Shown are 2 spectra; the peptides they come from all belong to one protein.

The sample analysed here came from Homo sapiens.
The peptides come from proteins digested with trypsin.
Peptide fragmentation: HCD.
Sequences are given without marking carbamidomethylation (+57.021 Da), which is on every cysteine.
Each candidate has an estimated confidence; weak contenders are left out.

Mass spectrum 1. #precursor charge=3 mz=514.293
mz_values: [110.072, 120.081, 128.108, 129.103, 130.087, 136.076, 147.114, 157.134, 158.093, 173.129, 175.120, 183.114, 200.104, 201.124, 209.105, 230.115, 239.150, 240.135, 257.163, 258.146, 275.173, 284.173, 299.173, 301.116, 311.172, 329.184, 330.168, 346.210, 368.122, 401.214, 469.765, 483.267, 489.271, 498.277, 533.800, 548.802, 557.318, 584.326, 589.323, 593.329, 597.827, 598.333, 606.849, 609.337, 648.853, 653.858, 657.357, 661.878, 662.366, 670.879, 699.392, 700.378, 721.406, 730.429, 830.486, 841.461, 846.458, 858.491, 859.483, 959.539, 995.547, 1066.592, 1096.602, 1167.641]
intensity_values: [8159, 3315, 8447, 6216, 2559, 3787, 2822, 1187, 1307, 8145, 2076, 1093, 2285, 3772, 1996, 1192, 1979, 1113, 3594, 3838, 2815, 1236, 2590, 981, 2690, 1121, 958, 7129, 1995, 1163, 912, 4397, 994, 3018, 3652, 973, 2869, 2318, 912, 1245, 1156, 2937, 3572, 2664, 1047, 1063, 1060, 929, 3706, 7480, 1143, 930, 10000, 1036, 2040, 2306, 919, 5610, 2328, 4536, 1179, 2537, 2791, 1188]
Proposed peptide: VTQVVRDFLHAQK
Posterior probability: 99%
Annotation: 147.114 (y1) | 275.173 (y2) | 346.210 (y3) | 483.267 (y4) | 557.318 (y9²⁺) | 606.849 (y10²⁺) | 670.879 (y11²⁺) | 721.406 (y12²⁺) | 201.124 (b2) | 329.184 (b3) | 598.333 (b10²⁺) | 129.103 (y1-H2O) | 130.087 (y1-NH3) | 257.163 (y2-H2O) | 258.146 (y2-NH3) | 1096.602 (y9-NH3) | 548.802 (y9-NH3²⁺) | 661.878 (y11-H2O²⁺) | 662.366 (y11-NH3²⁺) | 183.114 (b2-H2O) | 311.172 (b3-H2O) | 589.323 (b10-H2O²⁺) | 173.129 (a2) | 200.104 (internal-AQ) | 209.105 (internal-HA) | 230.115 (internal-TQ) | 110.072 (imm(H)) | 120.081 (imm(F))

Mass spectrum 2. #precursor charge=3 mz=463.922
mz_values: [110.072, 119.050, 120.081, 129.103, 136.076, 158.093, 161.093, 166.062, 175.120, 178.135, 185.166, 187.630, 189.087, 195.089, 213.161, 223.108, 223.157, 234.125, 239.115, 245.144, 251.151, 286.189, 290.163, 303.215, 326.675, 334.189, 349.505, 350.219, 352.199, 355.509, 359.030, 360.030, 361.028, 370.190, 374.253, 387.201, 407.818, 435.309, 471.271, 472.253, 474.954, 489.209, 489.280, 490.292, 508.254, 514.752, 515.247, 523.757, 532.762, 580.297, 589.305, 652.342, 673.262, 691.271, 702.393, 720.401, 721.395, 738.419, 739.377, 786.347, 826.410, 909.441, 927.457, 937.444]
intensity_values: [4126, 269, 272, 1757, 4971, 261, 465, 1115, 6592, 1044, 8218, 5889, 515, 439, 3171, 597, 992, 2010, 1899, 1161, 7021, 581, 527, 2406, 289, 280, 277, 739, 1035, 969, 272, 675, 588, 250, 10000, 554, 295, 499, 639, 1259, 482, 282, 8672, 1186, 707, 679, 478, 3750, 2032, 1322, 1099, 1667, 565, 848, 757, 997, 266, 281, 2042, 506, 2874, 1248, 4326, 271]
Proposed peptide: LVLHTSSYDAKR
Posterior probability: 99%
Annotation: 175.120 (y1) | 303.215 (y2) | 374.253 (y3) | 187.630 (y3²⁺) | 489.280 (y4) | 245.144 (y4²⁺) | 652.342 (y5) | 326.675 (y5²⁺) | 739.377 (y6) | 370.190 (y6²⁺) | 826.410 (y7) | 927.457 (y8) | 532.762 (y9²⁺) | 355.509 (y9³⁺) | 589.305 (y10²⁺) | 213.161 (b2) | 738.419 (b7) | 158.093 (y1-NH3) | 286.189 (y2-NH3) | 471.271 (y4-H2O) | 472.253 (y4-NH3) | 909.441 (y8-H2O) | 523.757 (y9-H2O²⁺) | 580.297 (y10-H2O²⁺) | 720.401 (b7-H2O) | 185.166 (a2) | 161.093 (internal-TS-CO) | 189.087 (internal-TS) | 223.157 (internal-LH-CO) | 239.115 (internal-HT) | 251.151 (internal-LH) | 334.189 (internal-LHT-H2O) | 350.219 (internal-VLH) | 352.199 (internal-LHT) | 110.072 (imm(H)) | 136.076 (imm(Y))

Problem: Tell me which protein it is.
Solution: Protein-arginine deiminase type-3 (PADI3, Q9ULW8).

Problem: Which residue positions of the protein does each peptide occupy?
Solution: LVLHTSSYDAKR (199-210), VTQVVRDFLHAQK (442-454).

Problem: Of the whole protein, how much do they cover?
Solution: 25 of 664 residues, which is 4%.